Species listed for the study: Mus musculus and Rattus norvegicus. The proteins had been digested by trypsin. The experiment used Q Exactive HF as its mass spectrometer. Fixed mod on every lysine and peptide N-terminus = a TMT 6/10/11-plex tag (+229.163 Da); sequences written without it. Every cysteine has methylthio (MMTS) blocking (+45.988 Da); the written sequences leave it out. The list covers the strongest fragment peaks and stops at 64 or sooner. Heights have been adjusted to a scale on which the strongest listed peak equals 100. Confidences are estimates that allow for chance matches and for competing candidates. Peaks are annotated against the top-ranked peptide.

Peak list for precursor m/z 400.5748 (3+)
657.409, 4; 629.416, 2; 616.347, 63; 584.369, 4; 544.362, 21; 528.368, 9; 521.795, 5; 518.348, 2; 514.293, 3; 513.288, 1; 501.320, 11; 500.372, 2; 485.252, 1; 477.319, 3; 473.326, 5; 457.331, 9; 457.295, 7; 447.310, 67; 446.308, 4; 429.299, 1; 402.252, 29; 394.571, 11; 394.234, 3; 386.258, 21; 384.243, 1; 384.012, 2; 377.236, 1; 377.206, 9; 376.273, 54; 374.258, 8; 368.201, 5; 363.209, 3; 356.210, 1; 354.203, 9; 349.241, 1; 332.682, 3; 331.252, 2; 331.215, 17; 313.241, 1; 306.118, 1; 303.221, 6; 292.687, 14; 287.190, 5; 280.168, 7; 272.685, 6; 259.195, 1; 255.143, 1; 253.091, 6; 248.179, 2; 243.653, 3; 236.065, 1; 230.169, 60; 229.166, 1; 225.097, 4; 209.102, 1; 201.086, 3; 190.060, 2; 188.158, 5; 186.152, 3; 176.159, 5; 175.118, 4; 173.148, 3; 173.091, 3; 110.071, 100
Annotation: 376.273 = y1 +K, 447.310 = y2 +A, 584.369 = y3 +H, 292.687 = y3++, 331.215 = b1 +T, 402.252 = b2 +A, 501.320 = b3 +V, 616.347 = b4 +D, 377.206 = b5++ +H, 429.299 = y2-H2O, 384.243 = b2-H2O, 368.201 = b5-H2O++, 303.221 = a1, 374.258 = a2, 473.326 = a3, 394.571 = precursor-H2O+++, 209.102 = internal-HA, 225.097 = internal-DH-CO, 253.091 = internal-DH, 110.071 = imm. H, 230.169 = intact tag
Proposed peptide: TAVDHAK [99%]
PTMs: only the fixed ones
Share of listed intensity explained: 73%
Backbone bonds with an ion: 6 of 6
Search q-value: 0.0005
Neutral mass: 1198.703 Da